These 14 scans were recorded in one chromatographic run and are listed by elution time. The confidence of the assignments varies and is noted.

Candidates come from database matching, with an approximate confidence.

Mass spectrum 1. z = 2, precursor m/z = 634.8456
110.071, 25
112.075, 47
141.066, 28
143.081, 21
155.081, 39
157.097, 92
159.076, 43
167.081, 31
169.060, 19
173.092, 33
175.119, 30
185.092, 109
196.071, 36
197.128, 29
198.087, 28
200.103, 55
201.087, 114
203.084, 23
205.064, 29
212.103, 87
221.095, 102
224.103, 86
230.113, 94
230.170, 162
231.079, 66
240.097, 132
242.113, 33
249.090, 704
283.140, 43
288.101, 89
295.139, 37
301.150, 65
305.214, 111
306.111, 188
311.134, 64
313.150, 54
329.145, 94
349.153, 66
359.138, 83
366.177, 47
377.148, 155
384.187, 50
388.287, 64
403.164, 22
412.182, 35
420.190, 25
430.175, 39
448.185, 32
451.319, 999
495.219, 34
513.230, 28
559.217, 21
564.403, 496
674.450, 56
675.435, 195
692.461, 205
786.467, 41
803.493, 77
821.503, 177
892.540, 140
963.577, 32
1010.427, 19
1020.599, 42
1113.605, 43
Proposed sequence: none found

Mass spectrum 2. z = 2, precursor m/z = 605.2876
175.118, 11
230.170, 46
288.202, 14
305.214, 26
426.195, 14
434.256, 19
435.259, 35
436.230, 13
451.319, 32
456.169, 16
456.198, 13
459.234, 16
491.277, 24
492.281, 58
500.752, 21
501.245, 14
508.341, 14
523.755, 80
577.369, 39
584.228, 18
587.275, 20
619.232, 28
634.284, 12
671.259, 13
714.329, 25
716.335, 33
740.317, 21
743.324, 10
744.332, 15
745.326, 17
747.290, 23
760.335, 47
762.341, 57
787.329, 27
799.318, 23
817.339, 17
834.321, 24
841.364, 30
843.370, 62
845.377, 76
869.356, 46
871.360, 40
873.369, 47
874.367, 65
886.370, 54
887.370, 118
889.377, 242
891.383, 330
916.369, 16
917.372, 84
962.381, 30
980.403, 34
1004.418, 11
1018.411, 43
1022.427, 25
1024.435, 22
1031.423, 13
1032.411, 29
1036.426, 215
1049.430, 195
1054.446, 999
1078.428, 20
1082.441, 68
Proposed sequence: (+304.21)-ASQASQEY, carrying a sodium ion in place of a proton (+21.982 Da) at an undetermined site
Estimated confidence: 40%
Assignments:
305.214	intact tag
619.232	y5
747.290	y6
834.321	y7

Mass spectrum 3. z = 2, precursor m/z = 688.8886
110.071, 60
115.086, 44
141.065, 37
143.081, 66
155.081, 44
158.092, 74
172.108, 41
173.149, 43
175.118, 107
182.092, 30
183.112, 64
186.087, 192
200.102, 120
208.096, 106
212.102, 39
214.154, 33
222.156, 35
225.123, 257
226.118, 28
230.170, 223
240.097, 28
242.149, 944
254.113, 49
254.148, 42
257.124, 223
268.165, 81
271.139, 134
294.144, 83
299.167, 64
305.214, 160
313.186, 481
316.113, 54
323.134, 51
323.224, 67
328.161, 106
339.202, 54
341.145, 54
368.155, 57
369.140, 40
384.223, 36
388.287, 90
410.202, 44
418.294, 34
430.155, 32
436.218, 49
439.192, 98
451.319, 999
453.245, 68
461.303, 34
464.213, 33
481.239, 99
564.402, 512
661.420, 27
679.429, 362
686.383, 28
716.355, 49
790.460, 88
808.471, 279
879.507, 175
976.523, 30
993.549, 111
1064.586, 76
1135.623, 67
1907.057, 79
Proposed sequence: LQAANAEDIK(+304.21)
Estimated confidence: 99%
Assignments:
115.086	internal AA-CO
143.081	internal AA
158.092	internal AN-CO
172.108	internal QA-CO
186.087	internal AN
200.102	internal QA
214.154	a2
225.123	b2-NH3
242.149	b2
257.124	internal AAN
271.139	internal QAA
305.214	intact tag
313.186	b3
316.113	internal AED
328.161	internal AANA
384.223	b4
430.155	internal NAED
451.319	y1
481.239	b5-NH3
564.402	y2
661.420	y3-H2O
679.429	y3
790.460	y4-H2O
808.471	y4
879.507	y5
976.523	y6-NH3
993.549	y6
1064.586	y7
1135.623	y8

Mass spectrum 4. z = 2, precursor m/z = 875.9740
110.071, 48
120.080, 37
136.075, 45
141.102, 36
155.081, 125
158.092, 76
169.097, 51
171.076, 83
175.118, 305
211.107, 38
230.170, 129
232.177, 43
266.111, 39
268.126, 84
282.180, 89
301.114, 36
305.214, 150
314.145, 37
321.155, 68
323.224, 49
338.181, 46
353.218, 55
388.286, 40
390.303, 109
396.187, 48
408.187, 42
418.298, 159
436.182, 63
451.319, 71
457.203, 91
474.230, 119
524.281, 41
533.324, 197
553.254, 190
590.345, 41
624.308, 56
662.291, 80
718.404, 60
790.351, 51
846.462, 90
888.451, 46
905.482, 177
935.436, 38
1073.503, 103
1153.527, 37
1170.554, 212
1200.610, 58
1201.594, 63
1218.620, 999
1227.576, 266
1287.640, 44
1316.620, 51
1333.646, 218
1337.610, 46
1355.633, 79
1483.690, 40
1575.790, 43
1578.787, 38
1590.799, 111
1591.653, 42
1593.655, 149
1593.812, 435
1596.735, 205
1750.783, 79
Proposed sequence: (+304.21)-LN(+0.98)GQQPALASQYR
Estimated confidence: 99%
Assignments:
136.075	immonium Y
141.102	internal PA-CO
158.092	y1-NH3
169.097	internal PA
175.118	y1
282.180	internal PAL
301.114	internal N(+0.98)GQ
305.214	intact tag
314.145	internal GQQ
321.155	y2-NH3
338.181	y2
353.218	internal PALA
390.303	a1
418.298	b1
533.324	b2
590.345	b3
624.308	y5
718.404	b4
846.462	b5
888.451	y8-NH3
905.482	y8
1200.610	y11-H2O
1201.594	y11-NH3
1218.620	y11
1316.620	y12-NH3
1333.646	y12

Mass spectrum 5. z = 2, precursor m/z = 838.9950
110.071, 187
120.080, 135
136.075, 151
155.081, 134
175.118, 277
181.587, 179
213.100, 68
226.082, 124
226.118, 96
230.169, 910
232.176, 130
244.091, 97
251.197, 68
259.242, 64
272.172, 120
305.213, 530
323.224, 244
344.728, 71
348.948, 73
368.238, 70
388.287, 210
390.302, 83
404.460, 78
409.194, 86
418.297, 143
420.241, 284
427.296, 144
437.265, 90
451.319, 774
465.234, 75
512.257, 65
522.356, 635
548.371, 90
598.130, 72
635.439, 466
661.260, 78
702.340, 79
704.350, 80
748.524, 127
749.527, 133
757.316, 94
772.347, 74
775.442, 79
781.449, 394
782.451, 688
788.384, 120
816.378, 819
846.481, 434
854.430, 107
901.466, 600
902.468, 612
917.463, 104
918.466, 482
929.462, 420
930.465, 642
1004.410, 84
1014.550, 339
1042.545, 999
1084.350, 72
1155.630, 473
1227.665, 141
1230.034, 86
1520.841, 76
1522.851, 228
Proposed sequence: (+304.21)-DH(+15.99)ENIIIAK(+304.21)
Estimated confidence: 75%
Assignments:
110.071	immonium H
305.213	intact tag
420.241	b1
451.319	y1
465.234	b5^2
522.356	y2
635.439	y3
702.340	b3
748.524	y4
788.384	a4
816.378	b4
901.466	a5
902.468	a5 13C
929.462	b5
1014.550	a6
1042.545	b6
1155.630	b7

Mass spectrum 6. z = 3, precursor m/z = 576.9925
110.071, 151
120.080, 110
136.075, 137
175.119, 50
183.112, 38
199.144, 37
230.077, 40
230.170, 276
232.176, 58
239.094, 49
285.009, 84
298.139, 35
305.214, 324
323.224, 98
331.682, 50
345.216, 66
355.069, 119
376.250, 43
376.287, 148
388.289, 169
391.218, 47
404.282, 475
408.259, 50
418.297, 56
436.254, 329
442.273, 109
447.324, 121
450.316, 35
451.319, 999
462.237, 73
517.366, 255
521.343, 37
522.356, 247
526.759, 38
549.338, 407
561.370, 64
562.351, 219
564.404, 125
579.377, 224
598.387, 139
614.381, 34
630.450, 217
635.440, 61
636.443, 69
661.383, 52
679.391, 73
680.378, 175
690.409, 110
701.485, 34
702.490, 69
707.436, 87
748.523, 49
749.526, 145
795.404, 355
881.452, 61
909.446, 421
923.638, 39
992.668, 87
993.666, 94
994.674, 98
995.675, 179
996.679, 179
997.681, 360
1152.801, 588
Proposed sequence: (+304.21)-MIMN(+0.98)NIQQK(+304.21)
Estimated confidence: 95%
Assignments:
305.214	intact tag
408.259	a1
436.254	b1
451.319	y1
521.343	a2
549.338	b2
561.370	y2-H2O
562.351	y2-NH3
579.377	y2
680.378	b3
690.409	y3-NH3
707.436	y3
795.404	b4
881.452	a5
909.446	b5

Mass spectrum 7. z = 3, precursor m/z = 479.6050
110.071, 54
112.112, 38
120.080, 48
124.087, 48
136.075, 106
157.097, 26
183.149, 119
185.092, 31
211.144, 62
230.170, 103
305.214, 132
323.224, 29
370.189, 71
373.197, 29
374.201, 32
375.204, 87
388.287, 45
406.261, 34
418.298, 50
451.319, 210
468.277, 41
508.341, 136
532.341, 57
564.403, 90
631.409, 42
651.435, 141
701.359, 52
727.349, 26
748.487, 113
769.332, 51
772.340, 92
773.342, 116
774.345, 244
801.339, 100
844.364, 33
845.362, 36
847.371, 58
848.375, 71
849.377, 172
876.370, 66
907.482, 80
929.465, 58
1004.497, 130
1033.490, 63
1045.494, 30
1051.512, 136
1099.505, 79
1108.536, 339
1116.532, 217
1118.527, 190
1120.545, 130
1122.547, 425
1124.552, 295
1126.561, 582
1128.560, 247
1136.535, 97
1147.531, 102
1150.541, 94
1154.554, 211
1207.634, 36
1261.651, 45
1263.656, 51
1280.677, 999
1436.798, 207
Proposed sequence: (+304.21)-TSWLDGK(+304.21) with a sodium ion in place of a proton (+21.982 Da); the site is not settled
Estimated confidence: 20%
Other possibilities: (+304.21)-YGFGEAGK(+304.21) 5%
Assignments for the first candidate:
305.214	intact tag
406.261	b1
451.319	y1
508.341	y2
929.465	b5
1436.798	precursor

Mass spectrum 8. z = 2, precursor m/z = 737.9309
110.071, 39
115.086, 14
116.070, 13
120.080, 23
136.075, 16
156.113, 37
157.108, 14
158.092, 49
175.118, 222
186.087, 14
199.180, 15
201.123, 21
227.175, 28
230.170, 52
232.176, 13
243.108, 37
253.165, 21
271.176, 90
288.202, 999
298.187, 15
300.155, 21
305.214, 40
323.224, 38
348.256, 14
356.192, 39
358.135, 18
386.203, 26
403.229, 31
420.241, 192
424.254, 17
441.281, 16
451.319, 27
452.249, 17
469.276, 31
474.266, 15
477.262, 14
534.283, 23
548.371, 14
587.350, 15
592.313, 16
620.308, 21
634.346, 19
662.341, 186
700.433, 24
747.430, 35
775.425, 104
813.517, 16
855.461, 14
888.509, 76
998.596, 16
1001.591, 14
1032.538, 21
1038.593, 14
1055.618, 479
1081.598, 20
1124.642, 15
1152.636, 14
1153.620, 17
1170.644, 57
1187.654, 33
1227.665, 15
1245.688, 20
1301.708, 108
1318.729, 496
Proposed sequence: (+304.21)-N(+0.98)GGQILIADLR
Estimated confidence: 99%
Assignments:
157.108	y1-H2O
158.092	y1-NH3
175.118	y1
186.087	internal GQ
199.180	internal IL-CO
227.175	internal IL
243.108	internal GGQ
271.176	y2-NH3
288.202	y2
300.155	internal IAD
305.214	intact tag
356.192	internal GGQI
386.203	y3-NH3
403.229	y3
420.241	b1
474.266	y4
477.262	b2
534.283	b3
587.350	y5
634.346	a4
662.341	b4
700.433	y6
747.430	a5
775.425	b5
813.517	y7
888.509	b6
998.596	y9
1001.591	b7
1038.593	y10-NH3
1055.618	y10
1187.654	b9

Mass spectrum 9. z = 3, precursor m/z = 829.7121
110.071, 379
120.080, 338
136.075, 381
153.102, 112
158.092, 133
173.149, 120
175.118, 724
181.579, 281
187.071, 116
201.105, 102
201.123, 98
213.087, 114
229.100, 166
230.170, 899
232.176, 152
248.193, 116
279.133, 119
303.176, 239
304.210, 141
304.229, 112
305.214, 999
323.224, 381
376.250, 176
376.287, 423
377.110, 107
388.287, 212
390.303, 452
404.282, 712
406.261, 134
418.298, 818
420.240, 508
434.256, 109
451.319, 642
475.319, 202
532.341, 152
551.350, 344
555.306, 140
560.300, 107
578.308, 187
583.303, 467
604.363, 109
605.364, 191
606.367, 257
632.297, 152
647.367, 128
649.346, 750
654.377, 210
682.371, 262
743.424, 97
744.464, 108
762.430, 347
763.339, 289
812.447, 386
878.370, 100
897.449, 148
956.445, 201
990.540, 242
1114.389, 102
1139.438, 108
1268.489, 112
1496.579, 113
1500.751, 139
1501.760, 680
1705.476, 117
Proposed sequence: (+304.21)-DASALLDPMEC(+57.02)TDMAEEQR selected as M+1
Estimated confidence: 99%
Assignments:
158.092	y1-NH3
175.118	y1
303.176	y2
305.214	intact tag
377.110	internal C(+57.02)TD
420.240	b1
560.300	b3-H2O
578.308	b3
632.297	y5
649.346	b4
762.430	b5
763.339	y6
878.370	y7
990.540	b7
1139.438	y9
1268.489	y10
1496.579	y12

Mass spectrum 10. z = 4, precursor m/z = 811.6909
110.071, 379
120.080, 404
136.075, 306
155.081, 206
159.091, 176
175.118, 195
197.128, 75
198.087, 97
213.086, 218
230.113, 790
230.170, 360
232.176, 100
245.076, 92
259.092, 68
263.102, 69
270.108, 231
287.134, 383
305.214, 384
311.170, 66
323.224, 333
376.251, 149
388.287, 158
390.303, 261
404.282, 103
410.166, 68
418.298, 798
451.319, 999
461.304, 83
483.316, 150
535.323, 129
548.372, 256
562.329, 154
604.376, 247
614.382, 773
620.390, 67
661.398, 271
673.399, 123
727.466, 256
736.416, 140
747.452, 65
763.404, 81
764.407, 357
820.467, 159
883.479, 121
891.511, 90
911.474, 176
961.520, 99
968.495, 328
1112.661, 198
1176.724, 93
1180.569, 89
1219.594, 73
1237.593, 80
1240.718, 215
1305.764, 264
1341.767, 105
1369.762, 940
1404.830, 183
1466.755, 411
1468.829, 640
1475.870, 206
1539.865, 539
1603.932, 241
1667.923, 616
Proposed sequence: (+304.21)-K(+304.21)EVM(+15.99)QEVAQLSQFDEELYK(+304.21) selected as M+1
Estimated confidence: 98%
Assignments:
120.080	immonium F
136.075	immonium Y
305.214	intact tag
451.319	y1
483.316	b3^2
614.382	y2
727.466	y3
1112.661	b4
1176.724	b5-CH4SO
1240.718	b5
1305.764	b6-CH4SO
1341.767	a6
1369.762	b6
1404.830	b7-CH4SO
1468.829	b7
1475.870	b8-CH4SO
1539.865	b8
1603.932	b9-CH4SO
1667.923	b9

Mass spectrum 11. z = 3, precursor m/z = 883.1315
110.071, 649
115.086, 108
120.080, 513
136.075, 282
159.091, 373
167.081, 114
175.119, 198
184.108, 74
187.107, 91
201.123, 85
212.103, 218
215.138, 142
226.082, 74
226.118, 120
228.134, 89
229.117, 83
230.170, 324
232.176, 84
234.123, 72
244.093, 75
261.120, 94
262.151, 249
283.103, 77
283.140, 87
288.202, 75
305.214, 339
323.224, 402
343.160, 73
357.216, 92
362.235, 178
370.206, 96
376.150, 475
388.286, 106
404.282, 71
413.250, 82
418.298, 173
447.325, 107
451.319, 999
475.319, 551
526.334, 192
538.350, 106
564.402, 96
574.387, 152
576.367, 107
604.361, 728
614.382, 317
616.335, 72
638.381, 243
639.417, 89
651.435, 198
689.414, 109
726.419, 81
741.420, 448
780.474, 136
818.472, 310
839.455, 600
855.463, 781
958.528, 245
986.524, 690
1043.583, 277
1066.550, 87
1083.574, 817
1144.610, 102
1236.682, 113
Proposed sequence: (+304.21)-GLYSNFWC(+57.02)GITPQGFYK(+304.21) selected as M+1
Estimated confidence: 99%
Assignments:
120.080	immonium F
136.075	immonium Y
159.091	immonium W
283.140	internal PQG
305.214	intact tag
362.235	b1
447.325	a2
451.319	y1
475.319	b2
614.382	y2
638.381	b3
818.472	y4
839.455	b5
958.528	a6
986.524	b6
1043.583	y6

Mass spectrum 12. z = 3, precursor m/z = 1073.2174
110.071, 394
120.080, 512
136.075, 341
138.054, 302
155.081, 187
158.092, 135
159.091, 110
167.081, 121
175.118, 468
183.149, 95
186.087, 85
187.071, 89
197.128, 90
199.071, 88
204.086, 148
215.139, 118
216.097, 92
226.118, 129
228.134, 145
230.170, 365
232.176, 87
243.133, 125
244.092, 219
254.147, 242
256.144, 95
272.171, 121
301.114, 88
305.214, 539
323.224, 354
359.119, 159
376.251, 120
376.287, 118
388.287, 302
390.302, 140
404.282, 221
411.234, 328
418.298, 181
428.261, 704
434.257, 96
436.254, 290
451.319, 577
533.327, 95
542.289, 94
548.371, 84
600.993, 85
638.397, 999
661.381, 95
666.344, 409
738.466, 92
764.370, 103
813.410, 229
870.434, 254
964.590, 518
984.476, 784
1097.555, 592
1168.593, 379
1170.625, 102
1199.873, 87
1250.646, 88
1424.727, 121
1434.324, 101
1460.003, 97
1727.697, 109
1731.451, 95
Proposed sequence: (+304.21)-MTEFGNLALIDQDAGEEN(+0.98)GVAVPLPGVR
Estimated confidence: 90%
Assignments:
120.080	immonium F
155.081	internal PG
158.092	y1-NH3
175.118	y1
187.071	internal DA
197.128	internal VP
216.097	internal DQ-CO
228.134	internal NL
244.092	internal DQ
305.214	intact tag
359.119	internal DQD
411.234	y4-NH3
428.261	y4
436.254	b1
638.397	y6
666.344	b3
813.410	b4
870.434	b5
964.590	y10
984.476	b6
1097.555	b7
1168.593	b8

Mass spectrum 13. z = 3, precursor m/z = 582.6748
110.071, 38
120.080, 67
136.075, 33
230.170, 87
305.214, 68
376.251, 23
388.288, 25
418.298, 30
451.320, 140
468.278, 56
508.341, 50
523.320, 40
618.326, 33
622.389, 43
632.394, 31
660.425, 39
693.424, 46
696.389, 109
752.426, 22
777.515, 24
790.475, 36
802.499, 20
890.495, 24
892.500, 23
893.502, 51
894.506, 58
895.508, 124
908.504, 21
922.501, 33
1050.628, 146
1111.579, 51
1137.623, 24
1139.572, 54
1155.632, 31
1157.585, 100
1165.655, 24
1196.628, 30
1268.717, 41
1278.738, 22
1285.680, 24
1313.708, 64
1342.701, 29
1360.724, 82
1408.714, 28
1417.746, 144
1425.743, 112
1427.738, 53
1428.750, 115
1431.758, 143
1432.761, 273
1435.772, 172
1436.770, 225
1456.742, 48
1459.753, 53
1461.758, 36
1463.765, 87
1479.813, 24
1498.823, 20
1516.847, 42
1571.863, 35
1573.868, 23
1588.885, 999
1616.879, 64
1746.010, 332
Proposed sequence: unknown

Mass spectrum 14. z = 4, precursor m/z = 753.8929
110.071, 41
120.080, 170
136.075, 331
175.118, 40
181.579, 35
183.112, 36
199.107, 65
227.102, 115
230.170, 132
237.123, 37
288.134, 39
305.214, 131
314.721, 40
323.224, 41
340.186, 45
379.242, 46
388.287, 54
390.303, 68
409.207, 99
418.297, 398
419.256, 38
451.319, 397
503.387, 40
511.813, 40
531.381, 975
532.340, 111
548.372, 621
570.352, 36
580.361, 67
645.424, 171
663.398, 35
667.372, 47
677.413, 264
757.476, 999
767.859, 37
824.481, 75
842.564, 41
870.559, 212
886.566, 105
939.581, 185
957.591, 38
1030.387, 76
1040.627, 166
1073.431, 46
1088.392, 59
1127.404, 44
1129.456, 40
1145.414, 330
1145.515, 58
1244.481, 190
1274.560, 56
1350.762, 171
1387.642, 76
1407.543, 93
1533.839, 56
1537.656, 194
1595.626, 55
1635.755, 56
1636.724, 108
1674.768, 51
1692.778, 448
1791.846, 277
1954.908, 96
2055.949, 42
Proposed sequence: (+304.21)-IIPEISTYVGTFLEGC(+57.02)QDDPK(+304.21) + a sodium ion in place of a proton (+21.982 Da) (site open)
Estimated confidence: 90%
Assignments:
120.080	immonium F
136.075	immonium Y
199.107	internal PE-CO
227.102	internal PE
305.214	intact tag
340.186	internal IPE
390.303	a1
418.297	b1
451.319	y1
503.387	a2
531.381	b2
548.372	y2
663.398	y3
757.476	b4
767.859	y10^2
842.564	a5
870.559	b5
939.581	b6-H2O
957.591	b6
1040.627	b7-H2O
1145.515	y7
1274.560	y8
1387.642	y9
1635.755	y11
1674.768	y12-H2O
1692.778	y12
1791.846	y13
1954.908	y14
2055.949	y15

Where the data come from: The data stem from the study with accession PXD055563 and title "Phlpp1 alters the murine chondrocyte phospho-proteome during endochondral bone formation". Sample origin: Mus musculus. Conditions of this sample: material: chondrocytes; extract: total protein (unenriched); fraction: 12. Peptides were produced with trypsin as the protease. These spectra were measured on Orbitrap Fusion Lumos.